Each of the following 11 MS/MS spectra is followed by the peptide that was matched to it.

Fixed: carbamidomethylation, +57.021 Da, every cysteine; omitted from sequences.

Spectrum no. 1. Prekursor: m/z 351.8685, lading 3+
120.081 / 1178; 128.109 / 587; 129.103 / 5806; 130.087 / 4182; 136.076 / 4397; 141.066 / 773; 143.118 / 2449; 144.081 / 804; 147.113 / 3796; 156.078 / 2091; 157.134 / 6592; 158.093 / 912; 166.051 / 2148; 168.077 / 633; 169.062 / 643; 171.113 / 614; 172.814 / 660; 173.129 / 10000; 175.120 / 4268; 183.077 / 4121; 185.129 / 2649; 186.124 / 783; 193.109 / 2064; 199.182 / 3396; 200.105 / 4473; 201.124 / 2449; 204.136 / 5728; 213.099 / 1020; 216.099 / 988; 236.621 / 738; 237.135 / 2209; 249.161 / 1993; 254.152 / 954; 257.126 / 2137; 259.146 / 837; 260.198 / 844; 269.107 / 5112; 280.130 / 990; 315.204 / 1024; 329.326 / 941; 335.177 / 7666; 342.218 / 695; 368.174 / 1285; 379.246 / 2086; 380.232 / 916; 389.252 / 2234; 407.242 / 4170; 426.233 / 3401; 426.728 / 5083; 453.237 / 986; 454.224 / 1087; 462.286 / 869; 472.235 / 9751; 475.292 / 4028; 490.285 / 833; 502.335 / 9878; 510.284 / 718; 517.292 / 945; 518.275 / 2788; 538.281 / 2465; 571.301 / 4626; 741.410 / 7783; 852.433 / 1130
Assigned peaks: y1 = 147.113; y2 = 204.136; y3 = 335.177; y4 = 472.235; y4^2+ = 236.621; y5 = 571.301; y7 = 741.410; b2 = 185.129; y1-H2O = 129.103; y1-NH3 = 130.087; y2-H2O = 186.124; y4-H2O = 454.224; y8-NH3^2+ = 426.728; a2 = 157.134; internal AQG = 257.126; internal VHM = 368.174; internal GLVH = 407.242
Peptide matches:
1. IAQGLVHMGK - secure, 99%
PTMs: none
Precursor error: +3.4 ppm
Share of listed intensity explained: 43%
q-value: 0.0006
From protein: 26S proteasome non-ATPase regulatory subunit 2 homolog A (RPN1A, Q9SIV2)
Protein positions: 746-755
Observed mass: 1052.584 Da

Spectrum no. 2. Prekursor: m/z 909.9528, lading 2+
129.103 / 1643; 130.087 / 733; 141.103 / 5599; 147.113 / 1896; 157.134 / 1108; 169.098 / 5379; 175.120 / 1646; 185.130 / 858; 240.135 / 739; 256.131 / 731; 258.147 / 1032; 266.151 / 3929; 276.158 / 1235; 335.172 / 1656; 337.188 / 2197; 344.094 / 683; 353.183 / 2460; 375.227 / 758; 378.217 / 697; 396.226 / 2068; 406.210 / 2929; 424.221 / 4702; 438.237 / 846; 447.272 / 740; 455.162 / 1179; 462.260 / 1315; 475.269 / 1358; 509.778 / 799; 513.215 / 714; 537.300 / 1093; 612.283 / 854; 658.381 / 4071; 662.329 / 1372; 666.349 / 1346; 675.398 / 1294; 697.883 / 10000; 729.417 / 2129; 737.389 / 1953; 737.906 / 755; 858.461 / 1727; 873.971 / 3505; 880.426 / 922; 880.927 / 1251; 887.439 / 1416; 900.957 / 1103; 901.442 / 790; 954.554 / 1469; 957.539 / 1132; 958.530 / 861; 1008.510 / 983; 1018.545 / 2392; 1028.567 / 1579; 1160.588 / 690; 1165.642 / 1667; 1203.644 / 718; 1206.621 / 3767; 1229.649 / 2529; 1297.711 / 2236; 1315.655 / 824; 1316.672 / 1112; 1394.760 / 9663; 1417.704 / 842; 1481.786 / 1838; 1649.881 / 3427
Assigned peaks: y1 = 147.113; y6 = 675.398; y9 = 1018.545; y9^2+ = 509.778; y11 = 1229.649; y12 = 1316.672; y13 = 1417.704; b2 = 185.130; y1-H2O = 129.103; y1-NH3 = 130.087; y9-CH4SO = 954.554; y11-CH4SO = 1165.642; a2 = 157.134; precursor-H2O^2+ = 900.957; precursor-NH3^2+ = 901.442
Peptide matches:
1. AIGCTSPNPM[Oxidation]VGCVIVK - probable, 90%
PTMs: oxidation on M10
Precursor error: +4.0 ppm
Share of listed intensity explained: 16%
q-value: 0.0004
Observed mass: 1817.891 Da

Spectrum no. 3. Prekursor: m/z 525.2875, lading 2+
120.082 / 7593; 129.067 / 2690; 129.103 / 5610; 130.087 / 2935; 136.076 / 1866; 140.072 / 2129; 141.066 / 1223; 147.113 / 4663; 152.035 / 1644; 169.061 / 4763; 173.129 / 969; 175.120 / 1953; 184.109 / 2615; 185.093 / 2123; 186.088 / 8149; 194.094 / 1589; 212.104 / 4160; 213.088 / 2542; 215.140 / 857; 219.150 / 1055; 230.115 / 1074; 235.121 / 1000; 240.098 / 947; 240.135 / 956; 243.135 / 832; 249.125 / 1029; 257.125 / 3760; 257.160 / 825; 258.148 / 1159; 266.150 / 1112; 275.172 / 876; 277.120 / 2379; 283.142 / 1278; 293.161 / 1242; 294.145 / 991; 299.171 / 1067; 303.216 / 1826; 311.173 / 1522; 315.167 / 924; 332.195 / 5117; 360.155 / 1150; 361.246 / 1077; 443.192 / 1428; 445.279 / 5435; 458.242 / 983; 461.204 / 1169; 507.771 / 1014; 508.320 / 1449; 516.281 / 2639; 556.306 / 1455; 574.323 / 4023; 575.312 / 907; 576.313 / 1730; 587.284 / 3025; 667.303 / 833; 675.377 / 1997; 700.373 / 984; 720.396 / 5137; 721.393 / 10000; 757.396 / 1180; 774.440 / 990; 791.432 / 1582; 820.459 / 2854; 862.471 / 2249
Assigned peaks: y1 = 147.113; y2 = 275.172; y3 = 332.195; y4 = 445.279; y5 = 574.323; y6 = 721.393; y7 = 820.459; b2 = 230.115; y1-H2O = 129.103; y1-NH3 = 130.087; y2-H2O = 257.160; y2-NH3 = 258.148; y3-NH3 = 315.167; y5-H2O = 556.306; b2-H2O = 212.104; b2-NH3 = 213.088; b3-H2O = 311.173; b4-H2O = 458.242; b5-H2O = 587.284; b6-H2O = 700.373; b7-H2O = 757.396; precursor-H2O^2+ = 516.281; internal GQ = 186.088; internal EI-CO = 215.140; internal EI = 243.135; internal FE-CO = 249.125; internal FE = 277.120; internal IGQ = 299.171; imm. F = 120.082
Peptide matches:
1. QTVFEIGQK - secure, 99%
PTMs: none
Precursor error: +4.9 ppm
Share of listed intensity explained: 59%
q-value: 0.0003
Observed mass: 1048.560 Da

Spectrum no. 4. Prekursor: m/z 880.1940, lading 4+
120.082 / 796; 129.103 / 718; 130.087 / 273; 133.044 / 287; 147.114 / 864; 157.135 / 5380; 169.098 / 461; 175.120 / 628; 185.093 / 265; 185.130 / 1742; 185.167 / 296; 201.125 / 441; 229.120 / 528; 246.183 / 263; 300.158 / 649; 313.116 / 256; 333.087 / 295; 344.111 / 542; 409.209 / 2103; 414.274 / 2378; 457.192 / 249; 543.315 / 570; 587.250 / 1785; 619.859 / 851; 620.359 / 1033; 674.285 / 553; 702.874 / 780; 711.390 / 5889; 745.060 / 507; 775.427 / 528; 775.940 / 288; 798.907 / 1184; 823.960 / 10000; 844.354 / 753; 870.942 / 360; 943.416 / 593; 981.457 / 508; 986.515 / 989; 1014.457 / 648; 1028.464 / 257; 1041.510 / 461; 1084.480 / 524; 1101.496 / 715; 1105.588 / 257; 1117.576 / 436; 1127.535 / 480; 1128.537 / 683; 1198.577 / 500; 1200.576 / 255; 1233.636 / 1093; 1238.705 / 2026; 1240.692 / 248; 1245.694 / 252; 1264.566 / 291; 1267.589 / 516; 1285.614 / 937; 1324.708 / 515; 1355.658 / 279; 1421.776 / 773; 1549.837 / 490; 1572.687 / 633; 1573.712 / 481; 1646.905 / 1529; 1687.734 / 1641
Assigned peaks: y1 = 147.114; y2 = 246.183; y4 = 414.274; y5 = 543.315; y11 = 1238.705; y11^2+ = 619.859; y14 = 1549.837; y14^2+ = 775.427; y15 = 1646.905; y15^2+ = 823.960; y20^3+ = 745.060; b2 = 185.130; b3 = 300.158; b10 = 1028.464; b11 = 1127.535; b12 = 1198.577; b13 = 1285.614; y1-H2O = 129.103; y1-NH3 = 130.087; b13-H2O = 1267.589; a2 = 157.135; internal PA = 169.098; internal SP = 185.093; internal ID-CO = 201.125; internal ID = 229.120; internal DGC = 333.087; internal DPPV = 409.209; internal PCTLD = 587.250; imm. F = 120.082; imm. C(cam) = 133.044; y11^2+ M+1 = 620.359
Peptide matches:
1. AIDGCAGVFHVASPCTLDPPVDPEKELVEPAVK - probable, 90%
PTMs: only the fixed ones
Precursor error: +5.7 ppm
Share of listed intensity explained: 62%
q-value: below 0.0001
Observed mass: 3516.747 Da

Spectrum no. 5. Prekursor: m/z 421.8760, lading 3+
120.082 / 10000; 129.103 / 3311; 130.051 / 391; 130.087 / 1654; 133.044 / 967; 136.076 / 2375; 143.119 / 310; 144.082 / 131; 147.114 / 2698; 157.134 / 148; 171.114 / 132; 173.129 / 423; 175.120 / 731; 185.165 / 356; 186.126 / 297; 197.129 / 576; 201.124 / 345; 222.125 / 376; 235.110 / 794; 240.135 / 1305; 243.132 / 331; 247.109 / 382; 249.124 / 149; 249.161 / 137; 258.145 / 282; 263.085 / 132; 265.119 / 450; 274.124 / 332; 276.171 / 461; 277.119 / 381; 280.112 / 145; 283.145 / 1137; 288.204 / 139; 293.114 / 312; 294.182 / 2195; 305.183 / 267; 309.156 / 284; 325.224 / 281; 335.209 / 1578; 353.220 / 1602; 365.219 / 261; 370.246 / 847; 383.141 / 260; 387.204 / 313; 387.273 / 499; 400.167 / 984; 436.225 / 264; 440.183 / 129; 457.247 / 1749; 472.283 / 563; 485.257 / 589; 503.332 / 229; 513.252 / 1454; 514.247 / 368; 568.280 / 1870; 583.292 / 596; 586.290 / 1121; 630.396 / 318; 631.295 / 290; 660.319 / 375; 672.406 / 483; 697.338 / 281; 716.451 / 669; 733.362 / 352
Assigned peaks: y1 = 147.114; y2 = 294.182; y3 = 457.247; y4 = 586.290; y5 = 733.362; b2 = 258.145; y1-H2O = 129.103; y1-NH3 = 130.087; y2-H2O = 276.171; y4-H2O = 568.280; b2-H2O = 240.135; b3-H2O = 353.220; b4-H2O = 513.252; b5-H2O = 660.319; internal FE-CO = 249.124; internal EY-CO = 265.119; internal LC = 274.124; internal FE = 277.119; internal EY = 293.114; internal FEY = 440.183; imm. F = 120.082; imm. C(cam) = 133.044; imm. Y = 136.076
Peptide matches:
1. EKLCFEYFK - secure, 99%
PTMs: only the fixed ones
Precursor error: +4.4 ppm
Share of listed intensity explained: 67%
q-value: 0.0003
Observed mass: 1262.606 Da

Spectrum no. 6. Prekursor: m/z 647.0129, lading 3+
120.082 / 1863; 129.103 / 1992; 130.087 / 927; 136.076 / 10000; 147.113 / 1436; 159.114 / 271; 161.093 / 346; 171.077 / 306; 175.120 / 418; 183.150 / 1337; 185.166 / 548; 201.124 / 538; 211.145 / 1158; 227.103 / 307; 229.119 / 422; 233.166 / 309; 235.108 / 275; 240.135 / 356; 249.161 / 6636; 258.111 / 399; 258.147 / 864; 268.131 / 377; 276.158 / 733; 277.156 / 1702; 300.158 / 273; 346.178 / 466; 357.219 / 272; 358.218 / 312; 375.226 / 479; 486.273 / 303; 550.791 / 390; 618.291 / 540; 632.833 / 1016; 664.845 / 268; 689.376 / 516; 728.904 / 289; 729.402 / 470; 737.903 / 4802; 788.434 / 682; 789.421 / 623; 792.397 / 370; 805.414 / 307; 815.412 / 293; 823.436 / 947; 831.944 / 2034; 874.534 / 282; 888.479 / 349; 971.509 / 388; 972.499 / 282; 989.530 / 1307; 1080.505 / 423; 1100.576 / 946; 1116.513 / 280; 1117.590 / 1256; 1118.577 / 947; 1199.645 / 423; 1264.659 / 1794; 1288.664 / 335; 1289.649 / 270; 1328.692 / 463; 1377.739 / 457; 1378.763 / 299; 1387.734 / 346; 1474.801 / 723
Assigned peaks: y1 = 147.113; y2 = 276.158; y3 = 375.226; y6 = 789.421; y8 = 989.530; y9 = 1117.590; y10 = 1264.659; y10^2+ = 632.833; y11 = 1377.739; y11^2+ = 689.376; y12 = 1474.801; y12^2+ = 737.903; y13^2+ = 788.434; y14^2+ = 831.944; y15^2+ = 888.479; b2 = 277.156; y1-H2O = 129.103; y1-NH3 = 130.087; y2-H2O = 258.147; y3-H2O = 357.219; y8-NH3 = 972.499; y9-NH3^2+ = 550.791; y12-H2O^2+ = 728.904; b3-H2O = 346.178; b14-H2O^2+ = 823.436; a2 = 249.161; internal PL-CO = 183.150; internal LS = 201.124; internal PL = 211.145; internal EV = 229.119; internal PLFQ = 486.273; imm. F = 120.082; imm. Y = 136.076; y12-H2O^2+ M+1 = 729.402
Peptide matches:
1. YLSTPLFQSIREEVEK - secure, 99%
PTMs: none
Precursor error: +3.6 ppm
Share of listed intensity explained: 81%
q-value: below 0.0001
Observed mass: 1938.017 Da

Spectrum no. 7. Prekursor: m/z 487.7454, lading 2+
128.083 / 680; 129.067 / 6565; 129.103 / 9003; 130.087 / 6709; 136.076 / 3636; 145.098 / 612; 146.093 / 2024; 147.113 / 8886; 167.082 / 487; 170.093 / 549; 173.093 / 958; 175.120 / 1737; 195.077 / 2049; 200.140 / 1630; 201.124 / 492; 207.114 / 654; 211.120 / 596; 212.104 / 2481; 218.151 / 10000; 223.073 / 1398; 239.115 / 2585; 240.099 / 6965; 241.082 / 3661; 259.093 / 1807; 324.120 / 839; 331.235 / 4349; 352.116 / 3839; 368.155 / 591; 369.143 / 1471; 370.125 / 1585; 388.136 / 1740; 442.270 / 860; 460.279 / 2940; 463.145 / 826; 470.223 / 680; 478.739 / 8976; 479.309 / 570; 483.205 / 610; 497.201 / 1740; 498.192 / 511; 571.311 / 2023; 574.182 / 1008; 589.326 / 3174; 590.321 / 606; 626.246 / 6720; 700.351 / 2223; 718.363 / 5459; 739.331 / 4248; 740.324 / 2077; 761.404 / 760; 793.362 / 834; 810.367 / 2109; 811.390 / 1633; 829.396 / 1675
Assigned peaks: y1 = 147.113; y2 = 218.151; y3 = 331.235; y4 = 460.279; y5 = 589.326; y6 = 718.363; y1-H2O = 129.103; y1-NH3 = 130.087; y2-H2O = 200.140; y2-NH3 = 201.124; y4-H2O = 442.270; y5-H2O = 571.311; y6-H2O = 700.351; y7-NH3 = 829.396; b2-H2O = 239.115; b2-NH3 = 240.099; b3-H2O = 368.155; b3-NH3 = 369.143; b4-H2O = 497.201; b5-H2O = 626.246; b6-H2O = 739.331; b7-H2O = 810.367; precursor-H2O^2+ = 478.739; internal EE-H2O = 241.082; internal EE = 259.093; internal EEE-H2O = 370.125; internal EEE = 388.136
Peptide matches:
1. QQEEELAK - secure, 99%
PTMs: none
Precursor error: +4.7 ppm
Share of listed intensity explained: 73%
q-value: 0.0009
Observed mass: 973.476 Da

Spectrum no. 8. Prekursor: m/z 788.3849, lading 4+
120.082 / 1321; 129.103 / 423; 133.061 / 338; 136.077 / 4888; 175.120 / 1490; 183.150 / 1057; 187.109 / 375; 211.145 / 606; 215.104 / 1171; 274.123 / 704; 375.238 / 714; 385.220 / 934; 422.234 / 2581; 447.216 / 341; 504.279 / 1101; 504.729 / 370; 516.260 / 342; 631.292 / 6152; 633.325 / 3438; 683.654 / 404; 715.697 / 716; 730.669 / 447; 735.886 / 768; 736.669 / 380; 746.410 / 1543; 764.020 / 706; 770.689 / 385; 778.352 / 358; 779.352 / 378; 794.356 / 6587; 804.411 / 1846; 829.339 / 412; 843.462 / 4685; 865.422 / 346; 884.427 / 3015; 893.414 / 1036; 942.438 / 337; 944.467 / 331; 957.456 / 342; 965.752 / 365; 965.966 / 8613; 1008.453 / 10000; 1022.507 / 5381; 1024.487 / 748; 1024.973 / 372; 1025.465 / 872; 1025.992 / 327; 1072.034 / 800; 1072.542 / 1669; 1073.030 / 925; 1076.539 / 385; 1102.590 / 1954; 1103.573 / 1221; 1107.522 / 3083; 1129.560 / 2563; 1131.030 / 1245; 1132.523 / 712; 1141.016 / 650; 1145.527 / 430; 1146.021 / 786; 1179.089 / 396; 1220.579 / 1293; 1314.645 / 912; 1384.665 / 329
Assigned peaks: y1 = 175.120; y3 = 375.238; y4 = 504.279; y5 = 633.325; y6 = 746.410; y7 = 843.462; y7^2+ = 422.234; y10 = 1102.590; y13^2+ = 735.886; y14^2+ = 804.411; y15^2+ = 884.427; y16^2+ = 965.966; y17^2+ = 1022.507; y18^2+ = 1072.034; y19^2+ = 1129.560; y20^2+ = 1179.089; b3 = 385.220; b4 = 516.260; b5 = 631.292; b6 = 794.356; b7 = 893.414; b7^2+ = 447.216; b8 = 1008.453; b8^2+ = 504.729; b9 = 1107.522; b16^2+ = 1024.973; b16^3+ = 683.654; y16-NH3^2+ = 957.456; b19-H2O^2+ = 1145.527; b19-NH3^2+ = 1146.021; internal PI-CO = 183.150; internal VD-CO = 187.109; internal PI = 211.145; internal VD = 215.104; imm. Y = 136.077; y18^2+ M+1 = 1072.542
Peptide matches:
1. RLDMDYVDVLYCHRPDASTPIEETVR - secure, 99%
PTMs: only the fixed ones
Precursor error: +6.2 ppm
Share of listed intensity explained: 82%
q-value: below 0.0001
From protein: Probable voltage-gated potassium channel subunit beta (KAB1, O23016)
Protein positions: 110-135
Observed mass: 3149.510 Da

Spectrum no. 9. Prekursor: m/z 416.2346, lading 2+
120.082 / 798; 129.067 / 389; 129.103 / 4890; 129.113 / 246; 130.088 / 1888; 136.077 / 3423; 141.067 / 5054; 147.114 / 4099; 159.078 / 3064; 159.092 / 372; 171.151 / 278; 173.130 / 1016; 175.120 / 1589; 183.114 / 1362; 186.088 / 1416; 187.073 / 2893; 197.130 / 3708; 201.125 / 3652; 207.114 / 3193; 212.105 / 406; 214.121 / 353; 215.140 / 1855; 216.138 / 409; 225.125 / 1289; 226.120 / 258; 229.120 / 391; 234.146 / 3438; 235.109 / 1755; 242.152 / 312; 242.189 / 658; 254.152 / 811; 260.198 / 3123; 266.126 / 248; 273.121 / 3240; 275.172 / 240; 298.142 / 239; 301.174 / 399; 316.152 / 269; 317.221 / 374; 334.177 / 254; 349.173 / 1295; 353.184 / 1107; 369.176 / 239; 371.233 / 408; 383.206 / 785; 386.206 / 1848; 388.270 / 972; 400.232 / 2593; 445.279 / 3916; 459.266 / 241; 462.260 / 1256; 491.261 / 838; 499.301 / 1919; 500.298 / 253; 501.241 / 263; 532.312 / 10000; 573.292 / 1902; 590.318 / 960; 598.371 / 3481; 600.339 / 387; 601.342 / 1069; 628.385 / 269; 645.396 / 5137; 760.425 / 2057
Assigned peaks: y1 = 147.114; y2 = 260.198; y4 = 445.279; y5 = 532.312; y6 = 645.396; y7 = 760.425; b2 = 187.073; y1-H2O = 129.103; y1-NH3 = 130.088; y2-H2O = 242.189; y3-NH3 = 371.233; b4-H2O = 369.176; a2 = 159.078; internal SGQ = 273.121; internal DLS-H2O = 298.142; internal DLS = 316.152; internal LSGQ = 386.206
Peptide matches:
1. ADLSGQLK - secure, 99%
PTMs: none
Precursor error: +5.8 ppm
Share of listed intensity explained: 45%
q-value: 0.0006
From protein: Large ribosomal subunit protein uL29y (RPL35B, O80626)
Protein positions: 15-22
Observed mass: 830.455 Da

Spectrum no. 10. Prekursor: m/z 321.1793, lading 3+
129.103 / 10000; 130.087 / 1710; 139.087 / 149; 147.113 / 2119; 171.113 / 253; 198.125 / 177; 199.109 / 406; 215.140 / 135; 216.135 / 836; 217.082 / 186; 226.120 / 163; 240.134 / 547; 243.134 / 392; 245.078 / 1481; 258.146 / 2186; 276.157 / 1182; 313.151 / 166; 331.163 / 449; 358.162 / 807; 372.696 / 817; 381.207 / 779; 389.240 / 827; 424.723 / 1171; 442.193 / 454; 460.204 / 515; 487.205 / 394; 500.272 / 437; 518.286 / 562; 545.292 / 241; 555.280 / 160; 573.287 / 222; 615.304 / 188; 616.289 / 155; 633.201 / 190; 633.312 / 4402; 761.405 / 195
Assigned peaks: y1 = 147.113; y2 = 276.157; y3 = 389.240; y4 = 518.286; y5 = 633.312; y6 = 761.405; y6^2+ = 381.207; y7^2+ = 424.723; b5 = 573.287; y1-H2O = 129.103; y1-NH3 = 130.087; y2-H2O = 258.146; y4-H2O = 500.272; y5-H2O = 615.304; y5-NH3 = 616.289; y6-NH3^2+ = 372.696; b5-H2O = 555.280; a5 = 545.292; internal SK-H2O = 198.125; internal EI-CO = 215.140; internal SK = 216.135; internal DE-CO = 217.082; internal EI = 243.134; internal DE = 245.078; internal SKD-H2O = 313.151; internal SKD = 331.163; internal DEI = 358.162; internal SKDE = 460.204; internal DEIE = 487.205
Peptide matches:
1. LSKDEIEK - secure, 98%
PTMs: none
Precursor error: +3.4 ppm
Share of listed intensity explained: 94%
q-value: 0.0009
Observed mass: 960.516 Da

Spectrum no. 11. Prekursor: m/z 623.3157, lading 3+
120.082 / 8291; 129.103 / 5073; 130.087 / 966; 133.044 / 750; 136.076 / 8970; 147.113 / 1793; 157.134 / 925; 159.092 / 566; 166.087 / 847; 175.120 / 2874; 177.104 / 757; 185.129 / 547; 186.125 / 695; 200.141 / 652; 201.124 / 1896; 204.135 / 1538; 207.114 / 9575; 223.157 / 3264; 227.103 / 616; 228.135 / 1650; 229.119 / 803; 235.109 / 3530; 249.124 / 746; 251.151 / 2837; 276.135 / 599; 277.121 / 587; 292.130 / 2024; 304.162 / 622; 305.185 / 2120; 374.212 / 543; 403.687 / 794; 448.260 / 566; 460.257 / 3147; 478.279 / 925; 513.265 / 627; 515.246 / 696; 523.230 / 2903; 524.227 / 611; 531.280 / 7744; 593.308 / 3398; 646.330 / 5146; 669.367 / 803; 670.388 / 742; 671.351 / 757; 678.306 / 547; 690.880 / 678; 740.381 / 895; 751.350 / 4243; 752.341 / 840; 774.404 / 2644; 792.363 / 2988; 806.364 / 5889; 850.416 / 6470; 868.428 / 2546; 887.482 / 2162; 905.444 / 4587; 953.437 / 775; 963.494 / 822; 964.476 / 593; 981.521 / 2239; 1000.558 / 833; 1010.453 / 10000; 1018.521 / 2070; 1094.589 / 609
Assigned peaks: y1 = 175.120; y4 = 523.230; y6 = 751.350; y7 = 850.416; y8 = 963.494; b2 = 186.125; b5 = 515.246; b6 = 678.306; b7 = 792.363; b8 = 905.444; b9 = 1018.521; b5-H2O^2+ = 249.124; imm. C(cam) = 133.044; imm. Y = 136.076
Peptide matches:
1. KGEEAYNLIVEVSCTR - secure, 99%
PTMs: only the fixed ones
Precursor error: +5.7 ppm
Share of listed intensity explained: 27%
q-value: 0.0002
Observed mass: 1866.925 Da

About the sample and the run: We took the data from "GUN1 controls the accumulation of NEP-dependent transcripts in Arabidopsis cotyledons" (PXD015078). organism=Arabidopsis thaliana. Protein cleavage by trypsin. Recorded on Q Exactive.